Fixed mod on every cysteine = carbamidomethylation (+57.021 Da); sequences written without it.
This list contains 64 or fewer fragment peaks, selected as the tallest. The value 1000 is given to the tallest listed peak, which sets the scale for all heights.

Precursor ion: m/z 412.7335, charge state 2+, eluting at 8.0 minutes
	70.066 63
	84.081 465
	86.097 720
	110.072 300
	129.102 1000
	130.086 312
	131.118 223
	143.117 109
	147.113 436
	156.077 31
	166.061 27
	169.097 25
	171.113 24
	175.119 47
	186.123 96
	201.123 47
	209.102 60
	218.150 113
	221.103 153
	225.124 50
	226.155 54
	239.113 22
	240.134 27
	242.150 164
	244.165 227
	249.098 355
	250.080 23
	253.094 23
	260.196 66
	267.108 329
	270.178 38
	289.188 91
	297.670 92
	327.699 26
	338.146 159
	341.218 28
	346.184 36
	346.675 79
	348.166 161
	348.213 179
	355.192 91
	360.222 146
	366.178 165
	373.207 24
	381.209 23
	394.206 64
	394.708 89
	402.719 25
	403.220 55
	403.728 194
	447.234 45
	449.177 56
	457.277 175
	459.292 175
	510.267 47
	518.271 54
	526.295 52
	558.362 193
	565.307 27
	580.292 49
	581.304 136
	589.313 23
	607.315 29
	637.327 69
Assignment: EHVVAAAK
Estimated confidence: 0.99
Explained intensity: 59%; Bond coverage: 7 of 7; Source protein: Eukaryotic translation initiation factor 3 subunit C (A0A7M7QF20); Position in protein: 699-706; Observed mass: 823.452 Da; Order not fixed by the main ion series: none
Fragment assignments:
84.081,imm(K-NH3)
110.072,imm(H)
129.102,y1-H2O
130.086,y1-NH3
147.113,y1
201.123,y2-NH3
218.150,y2
239.113,a2
242.150,int(VAA)
249.098,b2-H2O
267.108,b2
289.188,y3
341.218,int(VVAA)
348.166,b3-H2O
348.213,y7^2
360.222,y4
366.178,b3
403.728,parent-H2O^2
447.234,b4-H2O
459.292,y5
518.271,b5-H2O
558.362,y6
589.313,b6-H2O
607.315,b6

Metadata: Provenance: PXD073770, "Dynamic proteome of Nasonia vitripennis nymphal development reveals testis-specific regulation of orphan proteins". Sample from Nasonia vitripennis. Enzyme used for proteolysis: trypsin. Instrument for these spectra: Q Exactive HF.